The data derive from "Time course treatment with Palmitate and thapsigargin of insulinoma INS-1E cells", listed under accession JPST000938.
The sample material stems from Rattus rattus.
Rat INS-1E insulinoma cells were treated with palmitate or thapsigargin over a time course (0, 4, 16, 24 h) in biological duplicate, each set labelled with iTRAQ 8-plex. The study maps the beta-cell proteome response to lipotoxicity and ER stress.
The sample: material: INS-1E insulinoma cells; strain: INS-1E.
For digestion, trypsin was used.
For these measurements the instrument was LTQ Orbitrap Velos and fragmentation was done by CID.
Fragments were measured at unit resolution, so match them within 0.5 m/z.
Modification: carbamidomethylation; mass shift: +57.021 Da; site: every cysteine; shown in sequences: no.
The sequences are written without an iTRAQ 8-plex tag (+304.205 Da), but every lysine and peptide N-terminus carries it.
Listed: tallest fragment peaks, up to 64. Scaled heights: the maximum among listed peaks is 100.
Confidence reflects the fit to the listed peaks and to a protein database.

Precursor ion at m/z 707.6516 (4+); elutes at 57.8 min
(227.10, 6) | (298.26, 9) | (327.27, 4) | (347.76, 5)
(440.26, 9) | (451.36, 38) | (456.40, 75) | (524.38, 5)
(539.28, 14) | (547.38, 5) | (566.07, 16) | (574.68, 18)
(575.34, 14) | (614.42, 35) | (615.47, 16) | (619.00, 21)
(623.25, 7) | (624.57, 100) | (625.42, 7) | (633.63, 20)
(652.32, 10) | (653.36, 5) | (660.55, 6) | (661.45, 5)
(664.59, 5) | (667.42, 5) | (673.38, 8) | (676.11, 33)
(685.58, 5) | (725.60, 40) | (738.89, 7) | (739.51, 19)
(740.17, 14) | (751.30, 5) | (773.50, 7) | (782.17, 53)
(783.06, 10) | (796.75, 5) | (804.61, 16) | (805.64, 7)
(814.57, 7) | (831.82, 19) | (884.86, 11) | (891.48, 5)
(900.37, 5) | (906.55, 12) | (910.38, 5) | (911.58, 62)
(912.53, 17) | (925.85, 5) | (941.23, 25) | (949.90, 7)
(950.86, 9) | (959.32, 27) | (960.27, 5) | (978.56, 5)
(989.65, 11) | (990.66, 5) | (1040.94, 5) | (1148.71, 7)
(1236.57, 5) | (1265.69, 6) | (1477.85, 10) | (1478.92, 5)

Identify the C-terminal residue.
Lysine [K].

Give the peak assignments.
y1 +K (451.36), y2 +Y (614.42), y3 +A (685.58), y4 +E (814.57), y5 +P (911.58), y5^2+ (456.40), y8 +PDI (1236.57), y8^2+ (619.00), y9^2+ +N (676.11), y10^2+ +V (725.60), y11^2+ +L (782.17), y12^2+ +V (831.82), y14^2+ +ST (925.85), b5 (804.61), b6 +S (891.48), b7 +S (978.56), b10 +STV (1265.69), b10^2+ (633.63), b12 +LV (1477.85), b12^2+ (739.51), b13^2+ +N (796.75), b16^2+ +PDI (959.32), y3-H2O (667.42), b4-H2O (673.38), b9-H2O (1148.71), b10-H2O^2+ (624.57), y2 isotope (615.47), b5 isotope (805.64), y5 isotope (912.53), b12 isotope (1478.92)

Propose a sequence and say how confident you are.
SLSVLSSSTVLVNPDIPEAYK 99%

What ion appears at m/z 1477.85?
The peak at m/z 1477.85 is the ion b12, which here means the first 12 residues (SLSVLSSSTVLV), charge 1+.

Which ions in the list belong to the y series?
y1, y2, y3, y4, y5, y8, y9, y10, y11, y12 and y14.

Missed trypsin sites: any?
No, none.